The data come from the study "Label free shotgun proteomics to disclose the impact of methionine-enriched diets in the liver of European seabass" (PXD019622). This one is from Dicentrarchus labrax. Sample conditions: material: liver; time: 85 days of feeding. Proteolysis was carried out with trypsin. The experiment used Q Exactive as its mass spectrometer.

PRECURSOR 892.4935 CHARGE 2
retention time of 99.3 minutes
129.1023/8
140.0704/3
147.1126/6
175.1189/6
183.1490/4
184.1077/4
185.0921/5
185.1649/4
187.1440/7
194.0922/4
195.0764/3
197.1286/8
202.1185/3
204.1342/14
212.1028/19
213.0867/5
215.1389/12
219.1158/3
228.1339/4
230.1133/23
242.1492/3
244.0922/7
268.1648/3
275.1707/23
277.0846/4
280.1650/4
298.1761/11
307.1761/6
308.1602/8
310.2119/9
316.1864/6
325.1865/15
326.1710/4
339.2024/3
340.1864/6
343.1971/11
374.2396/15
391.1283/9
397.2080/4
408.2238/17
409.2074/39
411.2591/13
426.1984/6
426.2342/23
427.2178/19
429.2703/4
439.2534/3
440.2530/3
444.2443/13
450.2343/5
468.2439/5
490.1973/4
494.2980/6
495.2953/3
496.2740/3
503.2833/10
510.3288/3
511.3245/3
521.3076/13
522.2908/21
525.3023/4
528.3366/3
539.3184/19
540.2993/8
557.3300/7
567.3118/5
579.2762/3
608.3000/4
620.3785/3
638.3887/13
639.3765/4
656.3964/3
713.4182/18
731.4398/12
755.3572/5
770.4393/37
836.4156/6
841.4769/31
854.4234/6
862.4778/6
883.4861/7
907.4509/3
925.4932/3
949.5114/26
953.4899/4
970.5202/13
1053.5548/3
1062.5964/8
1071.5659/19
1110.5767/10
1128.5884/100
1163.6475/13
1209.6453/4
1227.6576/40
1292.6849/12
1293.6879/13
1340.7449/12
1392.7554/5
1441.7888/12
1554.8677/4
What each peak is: y1-H2O at 129.1023, y1 at 147.1126, internal TL-CO at 187.1440, internal TL-H2O at 197.1286, a2 at 202.1185, y2 at 204.1342, b2-H2O at 212.1028, b2-NH3 at 213.0867, internal TL at 215.1389, internal VAG at 228.1339, b2 at 230.1133, internal GPL at 268.1648, y3 at 275.1707, internal TLT-H2O at 298.1761, internal TLT at 316.1864, b3-H2O at 325.1865, b3-NH3 at 326.1710, internal AGPL at 339.2024, internal PLE at 340.1864, b3 at 343.1971, y4 at 374.2396, internal GPLE at 397.2080, b4-H2O at 426.2342, b4-NH3 at 427.2178, internal TLTL at 429.2703, internal PLEV at 439.2534, b4 at 444.2443, y5 at 503.2833, b5-H2O at 539.3184, b5-NH3 at 540.2993, b5 at 557.3300, internal PLEVAG at 567.3118, b6-H2O at 638.3887, b6-NH3 at 639.3765, b6 at 656.3964, b7 at 713.4182, y8 at 770.4393, y9 at 841.4769, precursor-H2O++ at 883.4861, b9-H2O at 925.4932, y10-NH3 at 953.4899, y10 at 970.5202, b11-H2O at 1053.5548, b11 at 1071.5659, y12-H2O at 1110.5767, y12 at 1128.5884, y13-H2O at 1209.6453, y13 at 1227.6576, y14 at 1340.7449, y15 at 1441.7888, y16 at 1554.8677
Best candidate: QTLTLVGTEAGPLEVAGK
Assignment confidence: 99%
Precursor mass error: -0.2 ppm; Explained intensity: 64%; Cleavages seen: 15 of 17; Source protein: Vitellogenin domain-containing protein (mttp, A0A8C4DHA7); Position in protein: 238-255; Observed mass: 1782.972 Da; Order not shown by the fragments: Q1-T2, P12-L13